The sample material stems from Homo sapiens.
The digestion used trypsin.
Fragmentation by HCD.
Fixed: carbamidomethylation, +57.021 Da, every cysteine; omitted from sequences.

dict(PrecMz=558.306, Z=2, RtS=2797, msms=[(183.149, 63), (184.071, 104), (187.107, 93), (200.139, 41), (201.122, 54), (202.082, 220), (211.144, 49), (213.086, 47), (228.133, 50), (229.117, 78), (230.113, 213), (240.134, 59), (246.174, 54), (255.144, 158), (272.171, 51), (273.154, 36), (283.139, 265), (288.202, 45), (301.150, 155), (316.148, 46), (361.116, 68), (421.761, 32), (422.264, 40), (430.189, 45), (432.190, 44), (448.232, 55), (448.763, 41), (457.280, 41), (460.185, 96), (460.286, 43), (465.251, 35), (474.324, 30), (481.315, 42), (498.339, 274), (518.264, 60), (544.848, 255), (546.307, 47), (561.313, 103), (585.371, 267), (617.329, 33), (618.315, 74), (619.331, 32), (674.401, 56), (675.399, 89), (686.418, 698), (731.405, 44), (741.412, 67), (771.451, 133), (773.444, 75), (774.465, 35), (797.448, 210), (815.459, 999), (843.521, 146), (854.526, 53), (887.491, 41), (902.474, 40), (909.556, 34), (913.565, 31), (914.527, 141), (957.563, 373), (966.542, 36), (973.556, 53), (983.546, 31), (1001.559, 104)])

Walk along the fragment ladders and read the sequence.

The 2+ precursor ion, m/z 558.306, has neutral mass 1114.597 Da.

Start at 19.018 (water plus a proton) and follow the y series from the C-terminus:
y2 288.202: +269.184 = a mass that would fit L/I + R
y4 498.339: +210.137 = a mass that would fit L/I + P
y5 585.371: +87.032 = S
y6 686.418: +101.047 = T
y7 815.459: +129.041 = E
y8 914.527: +99.068 = V
y9 1001.559: +87.032 = S
The last y ion falls 114.05 short of MH+, which corresponds to a mass that would fit N, or G + G

Here is the b series, read from the N-terminus and starting from a proton (1.007):
b2 202.082: +201.075 = a mass that would fit N + S
b3 301.150: +99.068 = V
b4 430.189: +129.039 = E

Reading, N- to C-terminus: <gap 114.05>SVETS<gap 210.137><gap 269.184> (unresolved stretches are given as masses).

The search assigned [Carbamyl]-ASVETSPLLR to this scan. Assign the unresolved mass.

114.05 = [Carbamyl]-A (calculated 114.043)
210.137 = PL (calculated 210.137)
269.184 = LR (calculated 269.185)
Calculated mass 1114.598 Da; observed 1114.597 Da.

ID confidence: firm, 99%
Interpreted peaks: 288.202 -> y2 +LR | 498.339 -> y4 +PL | 585.371 -> y5 +S | 686.418 -> y6 +T | 815.459 -> y7 +E | 914.527 -> y8 +V | 1001.559 -> y9 +S | 202.082 -> b2 +[Carbamyl]-AS | 301.150 -> b3 +V | 430.189 -> b4 +E | 481.315 -> y4-NH3 | 797.448 -> y7-H2O | 448.763 -> y8-H2O^2 | 983.546 -> y9-H2O | 184.071 -> b2-H2O | 283.139 -> b3-H2O | 273.154 -> a3 | 183.149 -> internal PL-CO | 187.107 -> internal SV | 201.122 -> internal VE-CO | 211.144 -> internal PL | 229.117 -> internal VE | 316.148 -> internal SVE